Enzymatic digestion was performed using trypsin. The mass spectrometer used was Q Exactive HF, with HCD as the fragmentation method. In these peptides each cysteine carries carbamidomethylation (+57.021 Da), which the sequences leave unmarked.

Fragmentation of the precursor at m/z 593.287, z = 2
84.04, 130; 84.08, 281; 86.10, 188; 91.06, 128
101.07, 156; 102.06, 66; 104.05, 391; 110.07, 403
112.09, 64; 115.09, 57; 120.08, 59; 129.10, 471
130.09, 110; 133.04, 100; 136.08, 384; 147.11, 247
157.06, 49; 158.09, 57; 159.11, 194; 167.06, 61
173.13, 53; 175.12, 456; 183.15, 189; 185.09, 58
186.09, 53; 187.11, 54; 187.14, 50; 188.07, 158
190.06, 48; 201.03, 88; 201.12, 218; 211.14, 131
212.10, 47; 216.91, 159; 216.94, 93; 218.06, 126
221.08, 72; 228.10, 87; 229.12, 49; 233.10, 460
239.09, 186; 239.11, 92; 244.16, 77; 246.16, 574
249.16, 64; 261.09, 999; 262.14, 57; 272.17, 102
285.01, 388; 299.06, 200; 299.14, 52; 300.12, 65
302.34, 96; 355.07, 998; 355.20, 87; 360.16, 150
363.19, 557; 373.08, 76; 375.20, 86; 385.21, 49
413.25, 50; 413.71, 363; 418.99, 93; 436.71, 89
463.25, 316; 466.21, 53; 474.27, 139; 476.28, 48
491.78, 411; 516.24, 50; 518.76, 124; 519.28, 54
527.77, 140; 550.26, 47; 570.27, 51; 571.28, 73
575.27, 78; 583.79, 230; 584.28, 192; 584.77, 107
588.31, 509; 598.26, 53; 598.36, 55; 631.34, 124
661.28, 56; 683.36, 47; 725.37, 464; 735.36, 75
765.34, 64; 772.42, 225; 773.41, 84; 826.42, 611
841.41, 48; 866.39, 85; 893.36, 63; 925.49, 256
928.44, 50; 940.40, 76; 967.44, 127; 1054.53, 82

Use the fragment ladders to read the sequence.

The neutral mass is 1184.559 Da for the 2+ precursor at m/z 593.287.

y series from the C-terminal end, starting value H2O + H+ (19.018):
y1 175.12: +156.10 = R
y2 246.16: +71.04 = A
y3 375.20: +129.04 = E
y4 474.27: +99.07 = V
y5 588.31: +114.04 = N
y6 725.37: +137.06 = H
y7 826.42: +101.05 = T
y8 925.49: +99.07 = V
y9 1054.53: +129.04 = E
How far from the last y ion to MH+? 131.04 = M

b series, N-terminal residue first, counted from a proton (1.007):
b2 261.09: +260.08 = a gap, perhaps E + M
b3 360.16: +99.07 = V
b5 598.26: +238.10 = a gap, perhaps H + T

The matched sequence, MEVTHNVEAR, has a theoretical mass of 1184.561 Da.

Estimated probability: 99%
Interpreted peaks: 84.04 immonium E-H2O, 102.06 immonium E, 104.05 immonium M, 110.07 immonium H, 112.09 immonium R-NH3, 158.09 y1-NH3, 173.13 internal VT-CO, 175.12 y1, 201.12 internal VT, 229.12 internal EV, 233.10 a2, 239.11 internal TH, 246.16 y2, 261.09 b2, 360.16 b3, 363.19 y6++, 375.20 y3, 413.71 y7++, 463.25 y8++, 474.27 y4, 518.76 y9-H2O++, 527.77 y9++, 570.27 a5, 571.28 y5-NH3, 584.28 prec-H2O++, 584.77 prec-NH3++, 588.31 y5, 598.26 b5, 725.37 y6, 826.42 y7, 925.49 y8, 1054.53 y9